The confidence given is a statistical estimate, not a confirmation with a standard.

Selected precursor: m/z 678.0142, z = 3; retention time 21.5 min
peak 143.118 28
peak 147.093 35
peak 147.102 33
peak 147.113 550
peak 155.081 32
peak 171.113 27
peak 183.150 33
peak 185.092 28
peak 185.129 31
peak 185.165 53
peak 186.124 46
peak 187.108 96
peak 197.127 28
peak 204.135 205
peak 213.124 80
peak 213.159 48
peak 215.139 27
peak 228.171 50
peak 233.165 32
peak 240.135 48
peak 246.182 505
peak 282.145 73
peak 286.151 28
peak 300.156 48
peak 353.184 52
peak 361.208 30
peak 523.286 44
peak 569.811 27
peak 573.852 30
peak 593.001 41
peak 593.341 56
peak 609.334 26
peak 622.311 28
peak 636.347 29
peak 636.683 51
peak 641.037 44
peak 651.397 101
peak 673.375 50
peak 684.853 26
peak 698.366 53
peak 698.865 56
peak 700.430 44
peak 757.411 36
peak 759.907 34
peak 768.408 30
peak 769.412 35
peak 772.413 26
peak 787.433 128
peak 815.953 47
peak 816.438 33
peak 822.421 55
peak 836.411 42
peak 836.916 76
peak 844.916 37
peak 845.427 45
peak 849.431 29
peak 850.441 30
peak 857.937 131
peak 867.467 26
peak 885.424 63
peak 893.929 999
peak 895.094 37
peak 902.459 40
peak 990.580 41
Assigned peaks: 893.929 = b15(2+); 147.113 = y1; 246.182 = y2; 857.937 = y14-H2O(2+); 213.124 = b2; 836.916 = b14(2+) M+1; 282.145 = b3-H2O; 885.424 = b15-NH3(2+); 698.865 = b12(2+) M+1; 822.421 = y13-H2O(2+); 698.366 = b12(2+); 353.184 = b4-H2O; 228.171 = y2-H2O; 300.156 = b3; 836.411 = b14(2+); 185.129 = a2; 361.208 = y3; 569.811 = b10(2+)
Best match: (+27.99)-ALSAQNRNVRQEFEDVK
Confidence in the match: possible, 40%
Competing matches: something unlisted, possible, 60%
Observed mass: 2031.021 Da

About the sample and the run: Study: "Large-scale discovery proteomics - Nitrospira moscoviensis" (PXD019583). Organism: Nitrospira moscoviensis. Experimental condition: strain: M-1; genome: NZ_CP011801.1; material: cells; medium: NOB mineral salts medium with nitrite; setting: membrane bioreactor, steady state; extract: membrane protein fraction (DDM solubilised). Digestion was done with trypsin. MS instrument: Q Exactive.